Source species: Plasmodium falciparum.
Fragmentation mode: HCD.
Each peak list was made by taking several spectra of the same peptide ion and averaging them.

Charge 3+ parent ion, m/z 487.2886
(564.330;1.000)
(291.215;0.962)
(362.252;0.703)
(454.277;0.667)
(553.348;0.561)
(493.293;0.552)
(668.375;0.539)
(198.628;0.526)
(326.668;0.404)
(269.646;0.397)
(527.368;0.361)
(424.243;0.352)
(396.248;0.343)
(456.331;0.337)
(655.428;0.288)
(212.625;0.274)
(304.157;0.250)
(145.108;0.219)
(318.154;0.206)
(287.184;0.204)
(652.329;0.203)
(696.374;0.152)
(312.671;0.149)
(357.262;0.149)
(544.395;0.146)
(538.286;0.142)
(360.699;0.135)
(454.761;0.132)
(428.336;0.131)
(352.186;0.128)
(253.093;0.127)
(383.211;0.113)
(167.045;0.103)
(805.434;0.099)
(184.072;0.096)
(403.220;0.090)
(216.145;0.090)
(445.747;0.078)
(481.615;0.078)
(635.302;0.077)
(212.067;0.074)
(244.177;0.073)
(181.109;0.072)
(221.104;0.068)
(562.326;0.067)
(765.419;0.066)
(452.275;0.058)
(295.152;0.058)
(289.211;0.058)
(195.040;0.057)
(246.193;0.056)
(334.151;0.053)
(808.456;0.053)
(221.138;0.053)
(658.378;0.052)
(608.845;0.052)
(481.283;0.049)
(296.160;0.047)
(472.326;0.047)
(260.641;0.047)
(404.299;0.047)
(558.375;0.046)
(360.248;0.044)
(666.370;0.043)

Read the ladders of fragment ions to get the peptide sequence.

Precursor m/z = 487.2886, charge = 3+, neutral mass = 1458.844 Da.

The y ladder begins at 19.018 (water plus a proton) and is read from the C-terminus:
y1 291.215: +272.197 = K(+144.10)
y2 454.277: +163.062 = Y
y3 553.348: +99.071 = V
y4 668.375: +115.027 = D
y5 805.434: +137.059 = H
Subtract the last y ion from the whole peptide (MH+): 654.42 = an open gap

b ladder from the N-terminus, baseline proton = 1.007:
b1 244.177: +243.170 = V with the terminal +144.10
b2 357.262: +113.085 = L/I
b3 456.331: +99.069 = V
b4 527.368: +71.037 = A
b5 655.428: +128.060 = Q

Record: peptide (itraq4)-VLVAQHDVYK(itraq4), matched; mass 1458.844 Da, calculated. The ladders do not distinguish L from I.

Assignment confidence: 99%
Matched peaks:
mz,ion
291.215,y1
454.277,y2
553.348,y3
668.375,y4
805.434,y5
403.220,y5^2+
608.845,y9^2+
244.177,b1
357.262,b2
456.331,b3
527.368,b4
655.428,b5
445.747,b7-NH3^2+
428.336,a3
481.283,prec-H2O^3+
481.615,prec-NH3^3+
145.108,whole tag